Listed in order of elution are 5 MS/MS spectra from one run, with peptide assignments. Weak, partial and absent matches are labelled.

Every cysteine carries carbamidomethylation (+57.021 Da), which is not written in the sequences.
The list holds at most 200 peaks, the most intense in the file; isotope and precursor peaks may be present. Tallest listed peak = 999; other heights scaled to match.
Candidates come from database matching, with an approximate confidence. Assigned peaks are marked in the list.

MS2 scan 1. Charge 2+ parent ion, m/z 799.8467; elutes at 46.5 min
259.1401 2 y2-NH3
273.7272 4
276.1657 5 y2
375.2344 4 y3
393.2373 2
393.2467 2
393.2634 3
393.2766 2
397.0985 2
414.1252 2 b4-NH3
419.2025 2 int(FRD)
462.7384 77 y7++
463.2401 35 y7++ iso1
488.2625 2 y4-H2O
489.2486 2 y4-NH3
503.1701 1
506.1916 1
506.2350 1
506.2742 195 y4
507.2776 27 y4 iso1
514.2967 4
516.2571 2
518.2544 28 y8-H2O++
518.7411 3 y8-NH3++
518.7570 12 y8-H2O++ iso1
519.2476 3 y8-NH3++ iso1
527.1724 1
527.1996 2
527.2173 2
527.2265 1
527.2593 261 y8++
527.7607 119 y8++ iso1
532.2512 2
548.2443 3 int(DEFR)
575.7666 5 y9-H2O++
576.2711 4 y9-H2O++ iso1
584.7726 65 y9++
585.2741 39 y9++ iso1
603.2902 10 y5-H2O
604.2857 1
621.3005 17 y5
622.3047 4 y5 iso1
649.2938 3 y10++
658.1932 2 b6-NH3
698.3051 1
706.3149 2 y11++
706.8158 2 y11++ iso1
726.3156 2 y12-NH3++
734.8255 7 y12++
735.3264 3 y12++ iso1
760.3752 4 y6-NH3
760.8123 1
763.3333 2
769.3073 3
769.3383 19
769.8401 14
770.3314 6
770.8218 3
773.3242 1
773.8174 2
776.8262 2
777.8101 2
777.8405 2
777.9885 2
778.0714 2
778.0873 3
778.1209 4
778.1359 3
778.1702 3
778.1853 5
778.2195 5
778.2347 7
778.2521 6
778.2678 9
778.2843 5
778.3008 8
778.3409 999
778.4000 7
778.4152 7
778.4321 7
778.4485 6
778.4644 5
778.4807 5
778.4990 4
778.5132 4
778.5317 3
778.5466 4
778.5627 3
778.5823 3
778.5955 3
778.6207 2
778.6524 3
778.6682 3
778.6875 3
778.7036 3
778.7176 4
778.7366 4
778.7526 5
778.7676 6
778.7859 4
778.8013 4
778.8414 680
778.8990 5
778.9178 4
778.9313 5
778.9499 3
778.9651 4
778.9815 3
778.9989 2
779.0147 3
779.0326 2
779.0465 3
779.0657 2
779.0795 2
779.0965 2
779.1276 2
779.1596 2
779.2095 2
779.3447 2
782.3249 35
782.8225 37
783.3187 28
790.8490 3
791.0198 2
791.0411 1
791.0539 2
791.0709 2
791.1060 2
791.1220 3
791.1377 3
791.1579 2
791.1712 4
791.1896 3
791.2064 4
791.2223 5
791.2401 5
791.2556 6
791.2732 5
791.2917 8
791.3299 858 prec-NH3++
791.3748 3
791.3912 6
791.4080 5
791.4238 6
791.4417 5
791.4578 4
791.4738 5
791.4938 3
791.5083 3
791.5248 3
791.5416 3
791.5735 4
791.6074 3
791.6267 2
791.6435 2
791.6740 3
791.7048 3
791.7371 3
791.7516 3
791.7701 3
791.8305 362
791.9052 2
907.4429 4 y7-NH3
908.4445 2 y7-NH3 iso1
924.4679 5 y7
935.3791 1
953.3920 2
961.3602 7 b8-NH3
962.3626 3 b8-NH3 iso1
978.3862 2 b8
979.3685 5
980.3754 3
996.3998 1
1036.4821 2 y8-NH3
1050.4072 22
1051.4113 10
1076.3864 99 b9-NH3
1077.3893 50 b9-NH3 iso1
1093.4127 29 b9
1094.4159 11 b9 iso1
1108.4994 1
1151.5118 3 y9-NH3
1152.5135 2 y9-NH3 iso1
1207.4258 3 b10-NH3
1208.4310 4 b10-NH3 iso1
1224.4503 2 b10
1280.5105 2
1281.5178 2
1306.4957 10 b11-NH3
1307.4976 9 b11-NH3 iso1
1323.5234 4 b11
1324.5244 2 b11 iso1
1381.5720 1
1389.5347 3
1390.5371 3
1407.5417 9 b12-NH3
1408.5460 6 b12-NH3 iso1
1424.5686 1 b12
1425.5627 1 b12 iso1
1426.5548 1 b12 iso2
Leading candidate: (carb)-SGNEDEFRDMVTR
Conf.: weak, 40%

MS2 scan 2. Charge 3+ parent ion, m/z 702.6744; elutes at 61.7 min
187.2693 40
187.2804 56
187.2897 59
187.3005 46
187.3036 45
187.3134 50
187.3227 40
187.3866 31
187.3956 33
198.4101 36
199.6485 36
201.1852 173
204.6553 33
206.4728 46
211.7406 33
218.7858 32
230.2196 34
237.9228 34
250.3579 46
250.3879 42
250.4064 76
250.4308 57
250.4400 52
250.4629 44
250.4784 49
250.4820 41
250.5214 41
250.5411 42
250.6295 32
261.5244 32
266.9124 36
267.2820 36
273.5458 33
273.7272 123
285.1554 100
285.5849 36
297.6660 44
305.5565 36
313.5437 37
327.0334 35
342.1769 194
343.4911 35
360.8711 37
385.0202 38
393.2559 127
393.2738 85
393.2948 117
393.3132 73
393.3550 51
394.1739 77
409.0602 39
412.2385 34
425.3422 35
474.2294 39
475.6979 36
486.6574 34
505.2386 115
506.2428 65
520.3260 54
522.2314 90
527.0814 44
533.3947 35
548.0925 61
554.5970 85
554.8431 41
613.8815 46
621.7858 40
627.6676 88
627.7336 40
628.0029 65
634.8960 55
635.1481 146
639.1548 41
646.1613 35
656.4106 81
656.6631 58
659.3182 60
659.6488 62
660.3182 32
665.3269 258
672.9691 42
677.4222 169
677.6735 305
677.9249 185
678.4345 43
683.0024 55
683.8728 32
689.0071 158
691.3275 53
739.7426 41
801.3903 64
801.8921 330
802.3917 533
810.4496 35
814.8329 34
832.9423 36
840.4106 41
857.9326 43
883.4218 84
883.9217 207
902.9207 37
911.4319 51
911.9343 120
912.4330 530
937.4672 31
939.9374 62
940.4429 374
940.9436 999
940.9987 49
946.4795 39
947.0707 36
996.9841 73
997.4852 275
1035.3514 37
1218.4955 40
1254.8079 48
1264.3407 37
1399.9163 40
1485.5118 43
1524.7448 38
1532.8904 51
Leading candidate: unknown

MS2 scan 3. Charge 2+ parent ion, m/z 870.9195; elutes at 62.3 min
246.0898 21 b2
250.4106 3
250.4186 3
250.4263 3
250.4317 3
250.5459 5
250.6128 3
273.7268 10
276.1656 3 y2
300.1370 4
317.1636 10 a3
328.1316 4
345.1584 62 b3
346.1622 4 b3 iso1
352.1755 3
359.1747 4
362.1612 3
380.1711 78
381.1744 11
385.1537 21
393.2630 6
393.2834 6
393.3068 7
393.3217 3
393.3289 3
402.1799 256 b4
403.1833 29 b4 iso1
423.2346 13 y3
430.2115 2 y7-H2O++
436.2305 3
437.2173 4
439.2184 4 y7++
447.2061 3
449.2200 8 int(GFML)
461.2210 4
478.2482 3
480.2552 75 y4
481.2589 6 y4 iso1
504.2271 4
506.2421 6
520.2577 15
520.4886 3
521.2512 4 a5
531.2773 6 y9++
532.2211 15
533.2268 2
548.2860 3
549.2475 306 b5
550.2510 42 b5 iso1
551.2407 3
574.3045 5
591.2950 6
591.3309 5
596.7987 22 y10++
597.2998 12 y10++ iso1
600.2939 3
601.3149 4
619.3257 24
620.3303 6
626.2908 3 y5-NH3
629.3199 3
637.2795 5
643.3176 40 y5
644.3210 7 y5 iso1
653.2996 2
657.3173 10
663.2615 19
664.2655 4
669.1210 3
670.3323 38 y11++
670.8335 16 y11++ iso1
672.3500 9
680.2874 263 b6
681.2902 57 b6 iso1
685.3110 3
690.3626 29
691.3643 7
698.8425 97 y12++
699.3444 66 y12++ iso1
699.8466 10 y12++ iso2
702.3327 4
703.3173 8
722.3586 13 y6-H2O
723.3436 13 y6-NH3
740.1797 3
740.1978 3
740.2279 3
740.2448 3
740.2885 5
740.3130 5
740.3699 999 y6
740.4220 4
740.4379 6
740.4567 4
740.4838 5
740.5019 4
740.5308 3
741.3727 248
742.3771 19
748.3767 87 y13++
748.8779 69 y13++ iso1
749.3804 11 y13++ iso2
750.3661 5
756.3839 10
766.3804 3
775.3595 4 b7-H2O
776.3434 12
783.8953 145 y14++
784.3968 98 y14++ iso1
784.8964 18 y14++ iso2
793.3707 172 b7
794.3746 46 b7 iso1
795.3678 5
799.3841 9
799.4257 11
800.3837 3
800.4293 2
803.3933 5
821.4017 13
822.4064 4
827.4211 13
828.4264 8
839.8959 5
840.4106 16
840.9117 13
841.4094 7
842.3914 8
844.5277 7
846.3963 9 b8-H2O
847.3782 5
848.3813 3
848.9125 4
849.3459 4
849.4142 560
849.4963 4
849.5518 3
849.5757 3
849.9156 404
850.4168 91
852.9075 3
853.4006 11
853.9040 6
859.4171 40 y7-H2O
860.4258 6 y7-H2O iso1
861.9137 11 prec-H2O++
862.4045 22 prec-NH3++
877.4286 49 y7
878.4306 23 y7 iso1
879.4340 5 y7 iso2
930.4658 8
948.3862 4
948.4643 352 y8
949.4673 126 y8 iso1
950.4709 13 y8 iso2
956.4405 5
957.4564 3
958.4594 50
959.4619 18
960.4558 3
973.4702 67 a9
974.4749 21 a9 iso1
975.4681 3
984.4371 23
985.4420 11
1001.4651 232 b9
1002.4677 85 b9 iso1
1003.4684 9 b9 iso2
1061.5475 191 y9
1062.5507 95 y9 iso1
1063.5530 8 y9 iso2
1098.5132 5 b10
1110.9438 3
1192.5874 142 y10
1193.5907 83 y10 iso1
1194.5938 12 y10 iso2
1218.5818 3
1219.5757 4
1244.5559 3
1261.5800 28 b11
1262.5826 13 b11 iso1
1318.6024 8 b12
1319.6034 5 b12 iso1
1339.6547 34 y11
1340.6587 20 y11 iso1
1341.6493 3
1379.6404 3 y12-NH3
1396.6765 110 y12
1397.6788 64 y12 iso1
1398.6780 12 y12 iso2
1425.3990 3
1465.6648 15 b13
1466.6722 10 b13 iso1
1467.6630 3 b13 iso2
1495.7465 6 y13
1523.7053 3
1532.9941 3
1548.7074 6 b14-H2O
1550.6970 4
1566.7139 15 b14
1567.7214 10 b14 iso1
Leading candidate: (carb)-MAVGFMLAHPYGFTR
Conf.: strong, 85%

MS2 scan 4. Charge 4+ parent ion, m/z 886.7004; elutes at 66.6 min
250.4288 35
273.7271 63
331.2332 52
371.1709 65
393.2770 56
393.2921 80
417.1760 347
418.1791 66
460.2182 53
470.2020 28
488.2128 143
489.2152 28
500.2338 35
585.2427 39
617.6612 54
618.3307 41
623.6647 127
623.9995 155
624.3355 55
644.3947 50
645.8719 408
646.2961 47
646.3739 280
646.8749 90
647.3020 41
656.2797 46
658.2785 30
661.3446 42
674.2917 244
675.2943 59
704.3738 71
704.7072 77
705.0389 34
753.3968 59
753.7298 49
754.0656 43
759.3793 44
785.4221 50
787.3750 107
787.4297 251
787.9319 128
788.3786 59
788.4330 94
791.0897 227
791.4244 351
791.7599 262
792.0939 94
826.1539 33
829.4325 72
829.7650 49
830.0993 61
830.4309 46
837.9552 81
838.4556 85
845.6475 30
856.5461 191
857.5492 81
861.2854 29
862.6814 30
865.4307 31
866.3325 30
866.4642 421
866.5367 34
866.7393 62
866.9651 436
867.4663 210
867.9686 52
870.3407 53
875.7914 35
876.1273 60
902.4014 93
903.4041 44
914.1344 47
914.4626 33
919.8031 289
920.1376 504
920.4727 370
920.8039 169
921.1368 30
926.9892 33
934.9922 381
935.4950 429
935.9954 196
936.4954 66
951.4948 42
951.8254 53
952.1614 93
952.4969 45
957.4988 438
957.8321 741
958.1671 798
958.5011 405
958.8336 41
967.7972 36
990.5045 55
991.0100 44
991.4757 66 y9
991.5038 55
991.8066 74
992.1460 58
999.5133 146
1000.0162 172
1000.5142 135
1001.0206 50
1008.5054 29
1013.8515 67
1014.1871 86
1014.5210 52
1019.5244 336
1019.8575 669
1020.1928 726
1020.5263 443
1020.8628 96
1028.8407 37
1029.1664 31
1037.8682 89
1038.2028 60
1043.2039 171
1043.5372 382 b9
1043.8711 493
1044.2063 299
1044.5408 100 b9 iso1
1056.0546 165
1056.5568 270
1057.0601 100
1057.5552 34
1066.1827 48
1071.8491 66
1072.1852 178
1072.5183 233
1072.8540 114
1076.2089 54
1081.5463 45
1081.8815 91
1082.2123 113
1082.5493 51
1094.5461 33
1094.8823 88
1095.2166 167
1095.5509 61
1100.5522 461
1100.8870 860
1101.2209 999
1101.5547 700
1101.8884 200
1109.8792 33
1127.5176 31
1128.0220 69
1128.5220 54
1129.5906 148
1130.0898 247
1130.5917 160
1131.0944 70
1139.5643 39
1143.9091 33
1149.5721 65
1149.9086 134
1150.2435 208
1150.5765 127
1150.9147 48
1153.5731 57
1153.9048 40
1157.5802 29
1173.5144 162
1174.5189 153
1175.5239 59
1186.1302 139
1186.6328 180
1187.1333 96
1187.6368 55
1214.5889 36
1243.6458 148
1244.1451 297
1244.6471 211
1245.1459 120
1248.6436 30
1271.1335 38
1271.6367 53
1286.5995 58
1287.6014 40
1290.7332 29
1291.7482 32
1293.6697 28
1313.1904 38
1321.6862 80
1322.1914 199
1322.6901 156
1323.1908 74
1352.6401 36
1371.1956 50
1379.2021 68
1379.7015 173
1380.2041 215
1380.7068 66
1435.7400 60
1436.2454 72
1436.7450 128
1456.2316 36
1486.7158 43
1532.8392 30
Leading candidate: MGIPLTWMLLVMMVTSWFTLAEASNSTEARR at M+1
Conf.: weak, 50%

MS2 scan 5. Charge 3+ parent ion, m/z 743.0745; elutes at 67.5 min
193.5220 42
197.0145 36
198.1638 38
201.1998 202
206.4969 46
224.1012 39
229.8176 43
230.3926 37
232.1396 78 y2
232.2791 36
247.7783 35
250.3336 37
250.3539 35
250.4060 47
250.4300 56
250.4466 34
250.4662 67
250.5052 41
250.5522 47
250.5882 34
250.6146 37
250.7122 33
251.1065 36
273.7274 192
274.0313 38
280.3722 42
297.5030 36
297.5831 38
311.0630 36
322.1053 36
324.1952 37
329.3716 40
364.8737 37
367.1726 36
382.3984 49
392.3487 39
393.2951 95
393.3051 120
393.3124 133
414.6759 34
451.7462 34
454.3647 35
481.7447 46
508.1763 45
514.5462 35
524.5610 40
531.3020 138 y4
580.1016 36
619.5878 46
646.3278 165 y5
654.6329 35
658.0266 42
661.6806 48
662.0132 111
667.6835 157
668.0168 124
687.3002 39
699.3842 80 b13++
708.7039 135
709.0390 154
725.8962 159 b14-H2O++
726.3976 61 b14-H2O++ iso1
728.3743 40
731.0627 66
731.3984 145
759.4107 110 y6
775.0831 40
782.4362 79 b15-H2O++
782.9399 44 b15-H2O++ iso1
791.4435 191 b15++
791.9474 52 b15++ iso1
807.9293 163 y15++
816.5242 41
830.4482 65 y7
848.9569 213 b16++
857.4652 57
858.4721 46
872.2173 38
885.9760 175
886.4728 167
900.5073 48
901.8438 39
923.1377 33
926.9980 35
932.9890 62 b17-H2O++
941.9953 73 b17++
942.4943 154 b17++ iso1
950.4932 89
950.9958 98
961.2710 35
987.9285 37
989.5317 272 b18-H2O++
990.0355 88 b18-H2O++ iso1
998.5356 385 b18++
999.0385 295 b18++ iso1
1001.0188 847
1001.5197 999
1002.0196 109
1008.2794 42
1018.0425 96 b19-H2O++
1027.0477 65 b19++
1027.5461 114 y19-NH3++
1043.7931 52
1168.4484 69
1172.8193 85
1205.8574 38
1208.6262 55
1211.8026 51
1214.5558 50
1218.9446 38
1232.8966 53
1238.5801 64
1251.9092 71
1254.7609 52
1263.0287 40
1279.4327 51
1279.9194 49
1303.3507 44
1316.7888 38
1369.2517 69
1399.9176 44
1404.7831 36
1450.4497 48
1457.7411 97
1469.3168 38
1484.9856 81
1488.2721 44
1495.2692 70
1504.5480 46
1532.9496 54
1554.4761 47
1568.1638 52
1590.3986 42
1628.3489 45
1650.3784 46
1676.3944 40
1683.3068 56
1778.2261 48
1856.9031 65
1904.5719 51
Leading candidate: RLITEGVDTLEGLALDWIGR
Conf.: strong, 85%

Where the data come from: Sample from Mus musculus. Urine exosomes isolated by differential ultracentrifugation, DTT-treated, urea-denatured, reduced, alkylated, trypsin digested, C18 cleanup; nano-HPLC coupled to LTQ XL Orbitrap, CID top3, label-free quantitation, triplicate runs. Recorded for this sample: genotype: humanized sickle cell disease (Townes); material: urinary exosomes. Protease for the digest: trypsin. MS/MS fragmentation: CID.